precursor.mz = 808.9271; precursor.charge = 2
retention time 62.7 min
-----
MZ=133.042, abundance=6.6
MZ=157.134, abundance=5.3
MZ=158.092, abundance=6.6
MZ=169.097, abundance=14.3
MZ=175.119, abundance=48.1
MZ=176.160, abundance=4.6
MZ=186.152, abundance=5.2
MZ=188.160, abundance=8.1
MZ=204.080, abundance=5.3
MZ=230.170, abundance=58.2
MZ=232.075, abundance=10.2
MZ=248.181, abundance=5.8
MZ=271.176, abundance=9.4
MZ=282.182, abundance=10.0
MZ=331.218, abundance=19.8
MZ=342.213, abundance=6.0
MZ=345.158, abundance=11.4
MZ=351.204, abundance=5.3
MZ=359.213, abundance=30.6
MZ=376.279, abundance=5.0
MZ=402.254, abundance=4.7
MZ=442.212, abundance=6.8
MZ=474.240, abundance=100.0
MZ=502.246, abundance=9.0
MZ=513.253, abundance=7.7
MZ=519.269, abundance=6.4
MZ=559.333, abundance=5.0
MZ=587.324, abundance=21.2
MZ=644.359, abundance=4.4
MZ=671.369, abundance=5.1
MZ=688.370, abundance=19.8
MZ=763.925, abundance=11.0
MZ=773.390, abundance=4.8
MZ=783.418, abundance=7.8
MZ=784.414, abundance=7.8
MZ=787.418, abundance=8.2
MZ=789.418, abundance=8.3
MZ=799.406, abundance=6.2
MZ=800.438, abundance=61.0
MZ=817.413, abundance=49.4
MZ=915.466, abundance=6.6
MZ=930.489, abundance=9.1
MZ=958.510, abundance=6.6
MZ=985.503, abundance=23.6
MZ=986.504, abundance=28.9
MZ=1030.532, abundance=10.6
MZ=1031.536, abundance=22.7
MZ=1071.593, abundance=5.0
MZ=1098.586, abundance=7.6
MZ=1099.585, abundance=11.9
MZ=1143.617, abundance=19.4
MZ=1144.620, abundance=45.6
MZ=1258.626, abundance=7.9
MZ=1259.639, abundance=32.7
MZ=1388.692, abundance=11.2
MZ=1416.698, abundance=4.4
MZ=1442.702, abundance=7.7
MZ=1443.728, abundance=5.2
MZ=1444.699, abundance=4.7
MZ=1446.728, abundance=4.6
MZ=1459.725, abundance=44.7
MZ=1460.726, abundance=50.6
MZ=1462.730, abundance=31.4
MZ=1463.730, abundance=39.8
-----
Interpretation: [TMT6plex]-EDITEPAIC[Carbamidomethyl]ALR
Conf.: almost certain
Modified residues: a TMT 6/10/11-plex tag on the N-terminus and carbamidomethylation on C9 | Formula: C66[13C]4H118N17[15N]O23S | Monoisotopic mass: 1615.8442 Da | Precursor mass error: -2.8 ppm | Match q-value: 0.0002 | Neutral mass: 1615.840 Da
Interpreted peaks:
y1 +R	175.119
y4 +C[Carbamidomethyl]AL	519.269
y7 +PAI	800.438
y9 +TE	1030.532
y10 +I	1143.617
b1 +[TMT6plex]-E	359.213
b2 +D	474.240
b3 +I	587.324
b4 +T	688.370
b5 +E	817.413
b7 +PA	985.503
b8 +I	1098.586
b9 +C[Carbamidomethyl]	1258.626
y1-17	158.092
y2-17	271.176
y3-17	342.213
y4-17	502.246
y7-17	783.418
b5-18	799.406
a1	331.218
a3	559.333
a5	789.418
int. PA	169.097
int. C[Carbamidomethyl]A-28	204.080
int. C[Carbamidomethyl]A	232.075
int. PAI	282.182
int. AIC[Carbamidomethyl]	345.158
int. PAIC[Carbamidomethyl]	442.212
imm. C(cam)	133.042
intact tag	230.170
b7 iso1	986.504

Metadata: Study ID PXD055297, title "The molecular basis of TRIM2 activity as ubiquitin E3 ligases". The study covers Homo sapiens and Mus musculus. The study identifies ubiquitination substrates of the E3 ligase TRIM2 with ubiquitin-specific proximity labelling and TMT proteomics in transfected HEK293-T cells, maps TMEM106B ubiquitination sites and interactors, and profiles the full proteome of wild type versus TRIM2/TRIM3 double knockout mouse stem cell-derived neurons. Recorded for this sample: method: TMT isobaric labelling, high pH reversed-phase fractionation, nanoLC-MS/MS DDA; fraction: fraction 7. Protein digestion was performed with trypsin. Fragmentation by HCD.